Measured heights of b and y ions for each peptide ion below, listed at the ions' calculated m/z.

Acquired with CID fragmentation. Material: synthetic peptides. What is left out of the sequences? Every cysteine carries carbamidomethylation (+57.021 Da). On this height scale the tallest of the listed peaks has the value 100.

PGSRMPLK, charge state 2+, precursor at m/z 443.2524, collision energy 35
147.1128 16 y1
155.0815 3 b2
199.6110 1 b4^2
242.1135 2 b3
244.6487 2 y4^2
260.1969 2 y2
265.1312 3 b5^2
313.6576 11 b6^2
322.6992 2 y5^2
357.2496 13 y3
366.2153 4 y6^2
370.1996 25 b7^2
394.7260 15 y7^2
398.2146 7 b4
488.2901 9 y4
529.2551 15 b5
626.3079 4 b6
644.3912 3 y5
731.4233 8 y6
739.3920 100 b7
788.4447 13 y7

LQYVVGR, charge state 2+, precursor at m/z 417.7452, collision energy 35
175.1190 5 y1
232.1404 5 y2
242.1499 46 b2
331.2088 7 y3
361.2032 3 y6^2
405.2133 11 b3
430.2773 14 y4
504.2816 4 b4
593.3406 100 y5
603.3501 2 b5
721.3992 1 y6

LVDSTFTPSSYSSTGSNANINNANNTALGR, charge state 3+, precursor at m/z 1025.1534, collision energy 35
328.1867 1 b3
345.2245 6 y3
415.2187 1 b4
416.2616 7 y4
465.7412 2 y9^2
516.2664 4 b5
517.3093 7 y5
522.7627 2 y10^2
579.3047 3 y11^2
631.3522 9 y6
636.3262 6 y12^2
663.3348 13 b6
671.8447 4 y13^2
728.8662 13 y14^2
745.3951 21 y7
764.3825 32 b7
772.3822 5 y15^2
800.8929 7 y16^2
816.4323 14 y8
851.4168 14 y17^2
861.4352 7 b8
894.9328 7 y18^2
930.4752 19 y9
938.4488 7 y19^2
948.4673 7 b9
1044.5181 39 y10
1063.4965 8 y21^2
1107.0125 2 y22^2
1155.5389 100 y23^2
1157.6022 12 y11
1198.5626 26 b11
1206.0627 45 y24^2
1271.6451 20 y12
1279.5969 24 y25^2
1285.5947 8 b12
1342.6823 4 y13
1372.6267 3 b13
1373.6368 7 y27^2
1431.1503 2 y28^2
1456.7251 3 y14
1473.6744 10 b14
1617.7279 3 b16
1731.7708 2 b17
1802.8079 2 b18
1875.8904 1 y19

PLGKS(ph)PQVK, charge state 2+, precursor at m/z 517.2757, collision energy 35
211.1441 5 b2
246.1812 1 y2
268.1656 1 b3
396.2605 4 b4
412.2073 3 y7^2
444.2230 2 b8^2
468.7493 100 y8^2
471.2926 15 y4
638.2909 3 y5
788.3702 2 b7
823.4073 17 y7
887.4387 4 b8
936.4914 2 y8

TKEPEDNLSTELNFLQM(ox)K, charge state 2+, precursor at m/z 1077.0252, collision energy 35
359.1925 22 b3
422.2068 7 y3
456.2453 6 b4
507.7405 1 b9^2
535.2908 14 y4
558.2644 4 b10^2
570.2919 5 y9^2
585.2878 7 b5
670.3500 6 y11^2
679.3277 1 b12^2
682.3593 24 y5
700.3148 48 b6
736.3492 2 b13^2
784.8849 2 y13^2
796.4022 38 y6
809.8834 3 b14^2
814.3577 7 b7
849.4062 3 y14^2
866.4254 30 b15^2
897.9326 100 y15^2
909.4863 42 y7
927.4418 27 b8
930.4547 12 b16^2
962.4539 20 y16^2
1003.9724 5 b17^2
1014.4738 20 b9
1038.5288 21 y8
1115.5215 7 b10
1139.5765 26 y9
1226.6085 52 y10
1244.5641 17 b11
1339.6926 15 y11
1357.6482 18 b12
1453.7356 59 y12
1471.6910 14 b13
1568.7625 12 y13
1618.7595 10 b14
1697.8051 5 y14
1731.8436 31 b15
1794.8578 25 y15
1859.9021 8 b16
1923.9004 4 y16

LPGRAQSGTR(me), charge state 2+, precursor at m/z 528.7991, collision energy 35
189.1346 30 y1
211.1441 6 b2
317.1694 1 y6^2
347.2037 7 y3
355.7008 4 b7^2
384.2116 2 b8^2
395.2199 29 y7^2
424.2667 100 b4
434.2358 27 y4
434.7354 24 b9^2
472.2570 60 y9^2
562.2944 12 y5
623.3624 20 b6
633.3315 87 y6
710.3944 7 b7
767.4158 10 b8
789.4326 4 y7
846.4540 5 y8
868.4636 54 b9

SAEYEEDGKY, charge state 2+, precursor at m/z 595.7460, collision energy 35
182.0812 26 y1
288.1190 8 b3
310.1761 10 y2
367.1976 24 y3
370.6585 3 y6^2
451.1823 13 b4
452.1902 6 y7^2
482.2245 39 y4
505.2091 45 b9^2
516.7115 16 y8^2
552.2300 21 y9^2
580.2249 27 b5
611.2672 35 y5
709.2675 22 b6
740.3098 44 y6
824.2945 30 b7
881.3159 19 b8
903.3730 65 y7
1009.4109 100 b9
1032.4156 33 y8

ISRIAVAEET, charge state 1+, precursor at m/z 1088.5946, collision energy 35
357.2245 6 b3
470.3085 3 b4
541.3456 5 b5
640.4141 9 b6
711.4512 14 b7
840.4938 84 b8
888.4785 10 y8
969.5364 100 b9
975.5106 5 y9

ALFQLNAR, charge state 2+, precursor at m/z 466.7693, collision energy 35
175.1190 3 y1
185.1284 13 b2
246.1561 4 y2
332.1969 11 b3
360.1990 24 y3
374.7086 100 y6^2
431.2507 4 y7^2
460.2554 6 b4
473.2831 22 y4
573.3395 14 b5
601.3416 26 y5
687.3824 3 b6
748.4100 51 y6
758.4196 3 b7